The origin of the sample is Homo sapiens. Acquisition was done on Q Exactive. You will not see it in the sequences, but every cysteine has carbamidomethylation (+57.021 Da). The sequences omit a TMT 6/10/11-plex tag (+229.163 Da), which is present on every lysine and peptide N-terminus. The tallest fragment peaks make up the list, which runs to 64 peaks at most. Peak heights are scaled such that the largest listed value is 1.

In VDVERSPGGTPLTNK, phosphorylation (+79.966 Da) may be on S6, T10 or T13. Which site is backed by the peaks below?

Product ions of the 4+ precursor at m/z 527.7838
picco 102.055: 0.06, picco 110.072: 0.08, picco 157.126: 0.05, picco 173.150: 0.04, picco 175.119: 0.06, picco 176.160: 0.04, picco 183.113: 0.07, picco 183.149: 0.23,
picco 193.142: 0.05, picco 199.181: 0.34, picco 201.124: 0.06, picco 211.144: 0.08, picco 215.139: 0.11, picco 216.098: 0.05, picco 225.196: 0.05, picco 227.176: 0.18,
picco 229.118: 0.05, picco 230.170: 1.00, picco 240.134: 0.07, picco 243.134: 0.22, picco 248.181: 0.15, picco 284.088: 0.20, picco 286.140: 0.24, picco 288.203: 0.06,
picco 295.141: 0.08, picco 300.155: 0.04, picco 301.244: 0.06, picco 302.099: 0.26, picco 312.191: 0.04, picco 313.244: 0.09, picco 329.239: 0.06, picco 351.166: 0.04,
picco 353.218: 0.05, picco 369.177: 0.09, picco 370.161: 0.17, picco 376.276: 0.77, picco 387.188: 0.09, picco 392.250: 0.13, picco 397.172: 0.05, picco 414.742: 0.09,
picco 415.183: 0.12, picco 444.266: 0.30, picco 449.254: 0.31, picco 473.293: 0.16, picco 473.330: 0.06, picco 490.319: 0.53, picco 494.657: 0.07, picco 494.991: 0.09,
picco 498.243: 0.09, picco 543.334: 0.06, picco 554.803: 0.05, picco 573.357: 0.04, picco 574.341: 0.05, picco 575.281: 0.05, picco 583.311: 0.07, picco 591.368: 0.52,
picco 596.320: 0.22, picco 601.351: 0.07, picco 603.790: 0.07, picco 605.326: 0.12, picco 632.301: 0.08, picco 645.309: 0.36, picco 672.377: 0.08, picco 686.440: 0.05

The modification lies on S6, hence VDVERS[Phospho]PGGTPLTNK. The evidence from b6^2 at 498.243, b8^2 at 575.281 and b9^2 at 603.790 fits S6 and not T10. Ion evidence (b6^2 at 498.243, y3 at 591.368 and b9^2 at 603.790) fits S6, not T13.

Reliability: 99%
Identified fragments:
  376.276 y1
  490.319 y2
  591.368 y3
  329.239 b1
  444.266 b2
  543.334 b3
  672.377 b4
  414.742 b5^2
  498.243 b6^2
  575.281 b8^2
  603.790 b9^2
  473.293 y2-NH3
  573.357 y3-H2O
  574.341 y3-NH3
  686.440 y4-H2O
  392.250 y5-H2O^2
  449.254 b6-H3PO4^2
  554.803 b9-H3PO4^2
  605.326 b10-H3PO4^2
  645.309 b10-H2O^2
  301.244 a1
  183.149 int. PL-CO
  201.124 int. VE-CO
  211.144 int. PL
  215.139 int. LT
  216.098 int. TN
  229.118 int. VE
  312.191 int. TPL
  102.055 immonium E
  230.170 intact tag